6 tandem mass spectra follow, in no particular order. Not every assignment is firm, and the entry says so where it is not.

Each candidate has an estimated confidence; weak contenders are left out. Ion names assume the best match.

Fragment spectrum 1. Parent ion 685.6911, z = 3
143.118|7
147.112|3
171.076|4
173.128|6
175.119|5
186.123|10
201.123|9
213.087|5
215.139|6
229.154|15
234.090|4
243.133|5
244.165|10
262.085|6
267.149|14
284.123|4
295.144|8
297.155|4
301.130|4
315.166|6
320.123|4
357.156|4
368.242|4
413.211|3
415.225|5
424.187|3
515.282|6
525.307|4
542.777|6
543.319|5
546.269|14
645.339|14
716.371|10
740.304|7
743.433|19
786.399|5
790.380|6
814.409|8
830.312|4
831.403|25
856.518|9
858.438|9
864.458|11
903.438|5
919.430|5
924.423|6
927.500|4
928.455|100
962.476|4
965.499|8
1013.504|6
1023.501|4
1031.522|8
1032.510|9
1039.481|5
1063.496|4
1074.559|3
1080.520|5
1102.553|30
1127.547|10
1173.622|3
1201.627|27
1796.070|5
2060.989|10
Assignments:
- y1 +R, 175.119
- y8, 864.458
- y9 +T, 965.499
- y15++, 786.399
- b8, 814.409
- b9 +L, 927.500
Sequence: MK(me)PLDGSALYTGSALDFVR
Confidence: unlikely

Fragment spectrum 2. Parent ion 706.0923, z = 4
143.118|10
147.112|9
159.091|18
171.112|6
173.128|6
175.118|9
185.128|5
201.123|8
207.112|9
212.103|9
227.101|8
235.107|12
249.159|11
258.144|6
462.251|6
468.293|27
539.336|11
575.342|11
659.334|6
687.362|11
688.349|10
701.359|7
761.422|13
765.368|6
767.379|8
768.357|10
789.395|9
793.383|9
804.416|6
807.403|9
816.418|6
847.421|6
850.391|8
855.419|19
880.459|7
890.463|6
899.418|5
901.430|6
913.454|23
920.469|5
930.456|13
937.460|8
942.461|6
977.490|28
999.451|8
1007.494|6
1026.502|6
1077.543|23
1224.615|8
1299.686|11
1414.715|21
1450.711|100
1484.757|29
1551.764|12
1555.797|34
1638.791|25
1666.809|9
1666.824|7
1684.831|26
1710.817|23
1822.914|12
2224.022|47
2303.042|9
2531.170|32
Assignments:
- y1 +K, 147.112
- y5, 687.362
- y8 +YQV, 1077.543
- y9 +F, 1224.615
- y11 +PE, 1450.711
- y12 +T, 1551.764
- y13 +S, 1638.791
- y14++ +A, 855.419
- y15 +L, 1822.914
- y16++ +M, 977.490
- b2 +YA, 235.107
- y12-H2O++, 767.379
- b8-H2O, 850.391
- a2, 207.112
- immonium W, 159.091
Sequence: YAVWFGGSMLASTPEFYQVC(cam)HTK(me)K
Confidence: unlikely

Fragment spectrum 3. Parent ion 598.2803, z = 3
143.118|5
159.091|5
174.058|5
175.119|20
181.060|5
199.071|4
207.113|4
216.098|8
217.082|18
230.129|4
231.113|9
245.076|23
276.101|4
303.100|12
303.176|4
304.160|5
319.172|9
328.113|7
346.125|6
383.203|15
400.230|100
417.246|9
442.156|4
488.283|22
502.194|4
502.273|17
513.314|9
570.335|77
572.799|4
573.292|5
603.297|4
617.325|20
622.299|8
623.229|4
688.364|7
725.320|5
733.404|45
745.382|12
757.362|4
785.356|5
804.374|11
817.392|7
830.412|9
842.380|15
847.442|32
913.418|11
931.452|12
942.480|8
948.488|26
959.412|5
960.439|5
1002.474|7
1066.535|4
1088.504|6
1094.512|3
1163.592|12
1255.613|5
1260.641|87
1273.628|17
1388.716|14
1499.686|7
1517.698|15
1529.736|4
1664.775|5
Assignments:
- y1 +R, 175.119
- y2 +Q, 303.176
- y4 +AQ, 502.273
- y6 +WE, 817.392
- y8 +AN, 1002.474
- y9++ +K(me), 572.799
- y10 +E, 1273.628
- y12 +ED, 1517.698
- y13 +F, 1664.775
- y7-H2O, 913.418
- y10-H2O, 1255.613
- y12-H2O, 1499.686
- b4-H2O, 502.194
- b8-NH3, 959.412
- immonium W, 159.091
Sequence: QFEDEK(me)ANWEAQQR
Confidence: probable

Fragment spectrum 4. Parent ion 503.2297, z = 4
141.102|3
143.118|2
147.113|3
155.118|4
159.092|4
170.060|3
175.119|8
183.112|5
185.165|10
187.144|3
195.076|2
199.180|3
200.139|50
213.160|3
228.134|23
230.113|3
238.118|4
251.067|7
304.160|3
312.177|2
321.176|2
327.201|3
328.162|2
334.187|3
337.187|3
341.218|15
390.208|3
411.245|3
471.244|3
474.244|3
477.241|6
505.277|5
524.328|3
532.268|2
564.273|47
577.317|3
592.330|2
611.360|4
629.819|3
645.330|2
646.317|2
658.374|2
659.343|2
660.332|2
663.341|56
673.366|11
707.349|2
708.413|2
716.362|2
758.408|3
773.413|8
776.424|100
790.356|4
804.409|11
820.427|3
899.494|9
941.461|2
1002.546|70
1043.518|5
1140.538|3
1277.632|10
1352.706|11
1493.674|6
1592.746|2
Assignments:
- y1 +R, 175.119
- y9, 1140.538
- y12 +SEH, 1493.674
- y13 +V, 1592.746
- immonium W, 159.092
Sequence: WC(cam)AVSEHEATK(me)C(cam)QSFR
Confidence: unlikely
Other candidates: WC(cam)AVSEHE(me)ATKC(cam)QSFR - unlikely

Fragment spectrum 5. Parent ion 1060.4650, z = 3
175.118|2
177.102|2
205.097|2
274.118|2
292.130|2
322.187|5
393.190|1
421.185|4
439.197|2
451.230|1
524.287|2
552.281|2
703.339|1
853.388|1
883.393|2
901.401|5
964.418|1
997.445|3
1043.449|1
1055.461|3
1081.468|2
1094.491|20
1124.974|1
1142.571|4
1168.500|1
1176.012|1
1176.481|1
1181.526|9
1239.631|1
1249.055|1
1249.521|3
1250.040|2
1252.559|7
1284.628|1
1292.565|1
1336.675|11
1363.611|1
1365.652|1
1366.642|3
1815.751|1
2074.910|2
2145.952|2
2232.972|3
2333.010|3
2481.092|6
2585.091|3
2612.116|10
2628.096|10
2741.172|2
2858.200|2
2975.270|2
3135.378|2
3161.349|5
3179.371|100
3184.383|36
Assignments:
- y1 +R, 175.118
- y2 +F, 322.187
- y3 +E, 451.230
- y6 +C(cam)LE, 853.388
- y8 +GS, 997.445
- y9 +P, 1094.491
- y10 +S, 1181.526
- y11 +A, 1252.559
- y12 +L, 1365.652
- y21++, 1081.468
- y22++ +S, 1124.974
- y25 +MFT, 2628.096
- y26 +I, 2741.172
- y28 +SF, 2975.270
- b2 +GF, 205.097
- b3 +S, 292.130
- b4 +F, 439.197
- b5 +I, 552.281
- b28, 2858.200
- b3-H2O, 274.118
- b4-H2O, 421.185
- a2, 177.102
- a5, 524.287
- parent, 3179.371
Sequence: GFSFIMFTSAGSEGTGQALASPGSC(cam)LEEFR, carrying a calcium ion in place of two protons (+37.947 Da) at an undetermined site
Confidence: probable

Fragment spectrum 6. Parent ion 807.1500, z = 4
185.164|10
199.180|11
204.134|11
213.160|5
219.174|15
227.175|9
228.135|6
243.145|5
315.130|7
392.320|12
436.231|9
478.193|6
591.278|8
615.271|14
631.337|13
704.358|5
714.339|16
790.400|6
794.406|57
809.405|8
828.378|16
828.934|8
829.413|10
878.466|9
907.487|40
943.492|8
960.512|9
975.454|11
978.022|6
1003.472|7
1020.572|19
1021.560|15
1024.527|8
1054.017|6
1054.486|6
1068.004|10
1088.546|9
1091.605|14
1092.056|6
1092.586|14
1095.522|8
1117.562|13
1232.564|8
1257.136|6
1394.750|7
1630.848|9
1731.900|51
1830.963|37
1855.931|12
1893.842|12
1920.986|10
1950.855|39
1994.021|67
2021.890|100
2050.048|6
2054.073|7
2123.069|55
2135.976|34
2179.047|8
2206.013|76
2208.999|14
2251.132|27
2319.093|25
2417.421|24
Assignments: no assignments
Sequence: unknown

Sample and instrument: The material is from Homo sapiens. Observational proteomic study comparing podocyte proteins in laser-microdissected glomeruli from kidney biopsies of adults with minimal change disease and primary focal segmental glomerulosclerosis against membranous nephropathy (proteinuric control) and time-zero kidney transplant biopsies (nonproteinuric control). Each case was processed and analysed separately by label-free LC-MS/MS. Conditions of this sample: material: kidney glomeruli (laser-microdissected, FFPE biopsy); clinical group: membranous nephropathy. Proteins were digested with trypsin. Analysis was carried out on Q Exactive.